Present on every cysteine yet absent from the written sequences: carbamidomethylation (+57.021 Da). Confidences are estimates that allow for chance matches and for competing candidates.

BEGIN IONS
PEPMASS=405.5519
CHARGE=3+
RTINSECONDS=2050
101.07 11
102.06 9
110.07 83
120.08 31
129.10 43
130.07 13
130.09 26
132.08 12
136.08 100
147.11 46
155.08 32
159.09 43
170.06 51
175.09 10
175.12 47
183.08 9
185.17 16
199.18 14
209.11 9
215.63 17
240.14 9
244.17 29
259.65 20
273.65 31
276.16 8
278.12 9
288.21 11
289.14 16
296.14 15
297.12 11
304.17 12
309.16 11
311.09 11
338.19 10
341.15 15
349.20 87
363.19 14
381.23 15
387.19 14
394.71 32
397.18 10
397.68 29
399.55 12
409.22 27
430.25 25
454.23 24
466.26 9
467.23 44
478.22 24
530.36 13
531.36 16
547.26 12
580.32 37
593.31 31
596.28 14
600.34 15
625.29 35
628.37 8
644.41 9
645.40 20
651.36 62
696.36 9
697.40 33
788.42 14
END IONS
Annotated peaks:
ion	m/z
imm(Y)	136.08
imm(H)	110.07
y5	651.36
y1	175.12
y3	467.23
y4	580.32
y6++	394.71
b5-H2O++	273.65
b4-H2O	409.22
b3-H2O	296.14
y6	788.42
p-H2O+++	399.55
y2	304.17
b3-NH3	297.12
b6-H2O++	309.16
a1	101.07
imm(E)	102.06
b2-NH3	183.08
Leading candidate: QANLHALYER (0.99)
Modified residues: none
Elemental formula: C53H83N17O16
Calculated mass: 1213.6204 Da
Explained intensity: 37%
Cleavages seen: 6 of 9
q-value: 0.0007
From protein: ATP-dependent helicase/nuclease subunit A (addA, A0AAW8RAB4)
Position in protein: 760-769
Order not fixed by the main ion series: Q1-L4

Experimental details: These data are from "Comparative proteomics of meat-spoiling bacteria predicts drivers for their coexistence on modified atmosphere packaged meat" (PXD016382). Experimental condition: material: bacterial cells; medium: meat simulation medium; time: exponential growth phase. The protein sample was treated with trypsin for digestion. Setup: Q Exactive HF-X, HCD.